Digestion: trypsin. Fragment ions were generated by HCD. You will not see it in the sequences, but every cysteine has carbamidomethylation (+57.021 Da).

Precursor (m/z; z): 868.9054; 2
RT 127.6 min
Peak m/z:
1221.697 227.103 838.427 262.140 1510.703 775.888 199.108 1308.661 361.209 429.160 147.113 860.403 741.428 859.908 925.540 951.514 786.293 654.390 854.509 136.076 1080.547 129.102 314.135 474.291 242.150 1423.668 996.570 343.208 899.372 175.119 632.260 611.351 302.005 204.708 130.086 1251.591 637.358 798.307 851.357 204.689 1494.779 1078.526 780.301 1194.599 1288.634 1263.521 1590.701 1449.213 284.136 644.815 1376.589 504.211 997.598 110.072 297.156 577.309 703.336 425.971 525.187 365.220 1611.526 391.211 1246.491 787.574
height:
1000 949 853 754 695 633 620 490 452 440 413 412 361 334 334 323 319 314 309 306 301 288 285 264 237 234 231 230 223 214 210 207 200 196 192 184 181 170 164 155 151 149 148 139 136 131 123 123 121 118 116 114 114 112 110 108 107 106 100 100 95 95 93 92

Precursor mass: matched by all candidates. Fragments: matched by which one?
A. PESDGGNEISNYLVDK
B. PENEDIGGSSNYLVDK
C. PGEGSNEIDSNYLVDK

A: PESDGGNEISNYLVDK.

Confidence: 0.99
Identified fragments:
mz,ion
129.102,y1-H2O
130.086,y1-NH3
136.076,imm. Y
147.113,y1
199.108,a2
227.103,b2
262.140,y2
314.135,b3
361.209,y3
429.160,b4
474.291,y4
525.187,b6-H2O
637.358,y5
703.336,y13-H2O++
786.293,b8
838.427,y7
859.908,parent-H2O++
860.403,parent-NH3++
899.372,b9
951.514,y8
1080.547,y9
1194.599,y10
1246.491,b12-NH3
1263.521,b12
1308.661,y12
1376.589,b13
1423.668,y13
1510.703,y14
1590.701,b15